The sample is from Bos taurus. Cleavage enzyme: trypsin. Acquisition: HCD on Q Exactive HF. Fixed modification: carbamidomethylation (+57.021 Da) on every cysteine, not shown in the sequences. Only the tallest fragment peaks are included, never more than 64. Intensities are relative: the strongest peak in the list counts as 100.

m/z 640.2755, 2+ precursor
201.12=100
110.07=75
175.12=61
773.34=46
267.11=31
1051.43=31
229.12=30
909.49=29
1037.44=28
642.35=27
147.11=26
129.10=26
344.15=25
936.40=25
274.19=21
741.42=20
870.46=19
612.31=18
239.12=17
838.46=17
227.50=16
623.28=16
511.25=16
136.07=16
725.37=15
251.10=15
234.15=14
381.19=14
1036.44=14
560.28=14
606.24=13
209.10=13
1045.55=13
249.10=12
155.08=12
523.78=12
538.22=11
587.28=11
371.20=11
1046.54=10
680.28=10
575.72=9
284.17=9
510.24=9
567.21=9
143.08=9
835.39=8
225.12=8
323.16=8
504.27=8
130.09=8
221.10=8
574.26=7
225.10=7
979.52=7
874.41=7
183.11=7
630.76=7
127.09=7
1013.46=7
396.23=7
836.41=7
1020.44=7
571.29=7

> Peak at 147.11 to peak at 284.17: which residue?
The residue matching the gap of 137.06 is histidine (H), residue mass 137.06.

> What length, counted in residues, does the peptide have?
11 amino acid residues.

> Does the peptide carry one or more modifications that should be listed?
None to report.

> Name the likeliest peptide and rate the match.
DLDYGETDSHK - very strong

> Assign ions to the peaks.
y1 at 147.11, y2 at 284.17, y3 at 371.20, y5 at 587.28, y7 at 773.34, y8 at 936.40, y9 at 1051.43, b2 at 229.12, b3 at 344.15, y1-H2O at 129.10, y1-NH3 at 130.09, y10-NH3++ at 574.26, a2 at 201.12, imm(H) at 110.07, imm(Y) at 136.07

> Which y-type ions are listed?
y1, y2, y3, y5, y7, y8 and y9.

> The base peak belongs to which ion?
You are looking at a2 at m/z 201.12, which corresponds to the first 2 residues (DL), charge 1+, minus CO.

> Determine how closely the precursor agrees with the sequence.
m/z calculated: 640.2755. Resulting error: 0.0 ppm.